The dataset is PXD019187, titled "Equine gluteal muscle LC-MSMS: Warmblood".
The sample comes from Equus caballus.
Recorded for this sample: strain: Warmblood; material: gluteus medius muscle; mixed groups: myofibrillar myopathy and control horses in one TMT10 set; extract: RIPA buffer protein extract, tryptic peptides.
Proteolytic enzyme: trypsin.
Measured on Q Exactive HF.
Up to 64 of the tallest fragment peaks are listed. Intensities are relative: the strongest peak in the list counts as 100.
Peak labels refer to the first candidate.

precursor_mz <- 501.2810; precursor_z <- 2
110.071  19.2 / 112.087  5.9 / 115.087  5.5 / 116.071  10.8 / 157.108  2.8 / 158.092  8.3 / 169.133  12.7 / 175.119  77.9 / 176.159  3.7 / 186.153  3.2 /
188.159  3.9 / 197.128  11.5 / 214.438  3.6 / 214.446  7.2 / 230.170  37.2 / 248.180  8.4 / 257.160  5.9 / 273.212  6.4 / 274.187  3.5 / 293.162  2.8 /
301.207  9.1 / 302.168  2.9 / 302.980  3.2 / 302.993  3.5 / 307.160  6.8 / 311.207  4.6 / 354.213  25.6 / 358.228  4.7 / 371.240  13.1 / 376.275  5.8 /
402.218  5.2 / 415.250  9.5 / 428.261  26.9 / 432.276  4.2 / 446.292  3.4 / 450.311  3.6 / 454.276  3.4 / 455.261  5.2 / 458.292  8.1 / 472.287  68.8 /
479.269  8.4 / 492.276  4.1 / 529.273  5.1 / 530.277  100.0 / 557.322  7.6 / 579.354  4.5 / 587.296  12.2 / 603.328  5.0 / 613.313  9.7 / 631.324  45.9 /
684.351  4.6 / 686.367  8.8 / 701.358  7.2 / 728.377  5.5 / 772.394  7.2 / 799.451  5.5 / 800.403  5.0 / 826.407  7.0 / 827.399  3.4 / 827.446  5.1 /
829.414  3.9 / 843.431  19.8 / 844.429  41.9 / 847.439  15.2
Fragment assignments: {"112.09": "Imm-R-NH3", "157.11": "y1-H2O", "158.09": "y1-NH3", "169.13": "int. PV-CO", "175.12": "y1", "197.13": "int. PV", "230.17": "tag ion", "257.16": "y2-NH3", "273.21": "a1", "274.19": "y2", "301.21": "b1", "354.21": "y3-NH3", "371.24": "y3", "415.25": "b2", "454.28": "y4-H2O", "455.26": "y4-NH3", "472.29": "y4", "492.28": "p-H2O^2+", "530.28": "b3", "603.33": "a4", "613.31": "b4-H2O", "631.32": "b4", "701.36": "y6", "728.38": "b5", "799.45": "a6", "827.45": "b6"}
Best hit: (+229.16)-ANDTPVR
Confidence in the match: confident
Close rivals: none
Formula: C39[13C]4H73N12[15N]O14
Mass error: -3.0 ppm
Share of listed intensity explained: 62%
Bonds covered: 6 of 6
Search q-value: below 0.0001
Protein's organism: Equus caballus
Residues the ladder does not order: none